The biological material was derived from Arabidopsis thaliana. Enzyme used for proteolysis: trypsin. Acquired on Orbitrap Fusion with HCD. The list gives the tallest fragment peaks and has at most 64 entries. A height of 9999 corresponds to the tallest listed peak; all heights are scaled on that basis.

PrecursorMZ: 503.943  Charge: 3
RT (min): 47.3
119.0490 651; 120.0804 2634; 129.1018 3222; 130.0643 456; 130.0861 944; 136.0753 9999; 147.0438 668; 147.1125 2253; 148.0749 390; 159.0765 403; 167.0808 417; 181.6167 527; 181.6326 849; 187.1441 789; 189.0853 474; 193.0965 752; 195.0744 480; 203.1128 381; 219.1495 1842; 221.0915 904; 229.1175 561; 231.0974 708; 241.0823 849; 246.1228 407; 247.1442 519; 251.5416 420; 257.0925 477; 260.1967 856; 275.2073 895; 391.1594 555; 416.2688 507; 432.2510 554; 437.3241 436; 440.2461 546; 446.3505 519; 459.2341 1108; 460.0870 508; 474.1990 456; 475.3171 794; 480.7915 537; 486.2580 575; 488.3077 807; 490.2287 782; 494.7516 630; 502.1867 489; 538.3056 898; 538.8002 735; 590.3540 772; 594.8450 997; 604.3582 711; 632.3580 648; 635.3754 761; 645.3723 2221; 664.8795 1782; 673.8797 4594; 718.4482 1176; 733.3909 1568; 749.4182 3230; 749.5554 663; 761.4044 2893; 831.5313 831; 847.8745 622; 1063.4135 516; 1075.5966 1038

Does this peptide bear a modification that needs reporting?
No, none to report.

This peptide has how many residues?
Residue count: 13.

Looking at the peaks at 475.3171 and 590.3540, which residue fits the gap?
It works out to 115.0369, which fits aspartate (D) (residue mass 115.0269).

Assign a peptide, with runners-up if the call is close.
YGTIDELKDTVKK (confidence 0.99)

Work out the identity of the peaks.
129.10 -> y1-18 | 130.09 -> y1-17 | 136.08 -> Imm-Y | 147.11 -> y1 | 159.08 -> int. GT | 193.10 -> a2 | 221.09 -> b2 | 229.12 -> int. ID | 275.21 -> y2 | 416.27 -> y7(2+) | 475.32 -> y4 | 480.79 -> y8(2+) | 486.26 -> int. DELK | 538.31 -> y9(2+) | 590.35 -> y5 | 594.85 -> y10(2+) | 645.37 -> y11(2+) | 664.88 -> y12-18(2+) | 673.88 -> y12(2+) | 718.45 -> y6 | 831.53 -> y7 | 1075.60 -> y9

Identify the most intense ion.
m/z 136.0753 is due to Imm-Y, that is, the immonium ion of tyrosine.

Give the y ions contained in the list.
y1, y2, y4, y5, y6, y7, y8, y9, y10, y11 and y12.

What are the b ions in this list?
b2.

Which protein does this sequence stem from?
Alpha-amylase 3, chloroplastic (AMY3, Q94A41), residues 557 to 569 (shared; other genes: 1).